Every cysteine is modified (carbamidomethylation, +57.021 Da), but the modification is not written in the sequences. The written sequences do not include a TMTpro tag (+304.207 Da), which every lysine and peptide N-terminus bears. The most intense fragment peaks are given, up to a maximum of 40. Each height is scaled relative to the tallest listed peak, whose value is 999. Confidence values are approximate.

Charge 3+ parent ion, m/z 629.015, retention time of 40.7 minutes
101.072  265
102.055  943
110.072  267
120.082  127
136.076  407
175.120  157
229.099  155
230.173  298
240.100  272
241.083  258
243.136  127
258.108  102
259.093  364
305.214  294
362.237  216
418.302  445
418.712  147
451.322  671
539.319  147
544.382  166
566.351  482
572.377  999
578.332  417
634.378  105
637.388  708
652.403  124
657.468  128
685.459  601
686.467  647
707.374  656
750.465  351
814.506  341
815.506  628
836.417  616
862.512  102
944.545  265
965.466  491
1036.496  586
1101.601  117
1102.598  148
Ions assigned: 102.06 -> imm. E; 305.21 -> whole tag; 418.30 -> b1; 451.32 -> y1; 566.35 -> y2; 578.33 -> b2; 637.39 -> y3; 707.37 -> b3; 750.47 -> y4; 836.42 -> b4; 965.47 -> b5; 1036.50 -> b6
Sequence: LCEEEAVIADK (99%)
Modifications: only the fixed ones; Molecular formula: C69[13C]14H139N15[15N]4O27S; Monoisotopic mass: 1884.0160 Da; Intensity explained: 46%; Cleavages seen: 10 of 10; Protein match: Dystonin (Dst, Q91ZU6); Protein positions: 1194-1204; Observed mass: 1884.023 Da; Order taken from the database: none

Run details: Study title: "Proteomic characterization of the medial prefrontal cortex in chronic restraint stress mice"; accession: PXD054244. Sample from Mus musculus. Experimental condition: material: medial prefrontal cortex. The digest was prepared with trypsin. The data come from Orbitrap Fusion Lumos.